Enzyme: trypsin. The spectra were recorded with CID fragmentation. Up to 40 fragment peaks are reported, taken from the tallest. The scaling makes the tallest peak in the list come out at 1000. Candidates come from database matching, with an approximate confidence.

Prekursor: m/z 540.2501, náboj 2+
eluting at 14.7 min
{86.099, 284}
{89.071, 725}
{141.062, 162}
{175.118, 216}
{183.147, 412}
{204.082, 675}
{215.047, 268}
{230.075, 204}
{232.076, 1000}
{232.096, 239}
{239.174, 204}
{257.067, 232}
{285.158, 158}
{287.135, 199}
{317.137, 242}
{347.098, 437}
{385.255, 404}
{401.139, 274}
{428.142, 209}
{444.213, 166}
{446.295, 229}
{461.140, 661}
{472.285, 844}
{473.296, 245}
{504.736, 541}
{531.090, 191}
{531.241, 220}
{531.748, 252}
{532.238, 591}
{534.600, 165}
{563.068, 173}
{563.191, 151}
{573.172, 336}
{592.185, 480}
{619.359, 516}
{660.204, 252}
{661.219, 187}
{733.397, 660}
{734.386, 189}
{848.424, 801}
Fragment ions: y1 175.118, y3 385.255, y4 472.285, y5 619.359, y6 733.397, y7 848.424, y8++ 504.736, b2 232.076, b3 347.098, b4 461.140, a2 204.082, precursor-H2O++ 531.241, precursor-NH3++ 531.748, int(DN) 230.075, immonium L/I 86.099
Leading candidate: AC[Carbamidomethyl]DNFSPIR
Assignment confidence: very high, 99%
PTMs: carbamidomethylation on C2
Chemical formula: C45H70N14O15S
Calculated monoisotopic mass: 1078.4866 Da
Mass error: -0.9 ppm
Explained intensity: 54%
Measured neutral mass: 1078.486 Da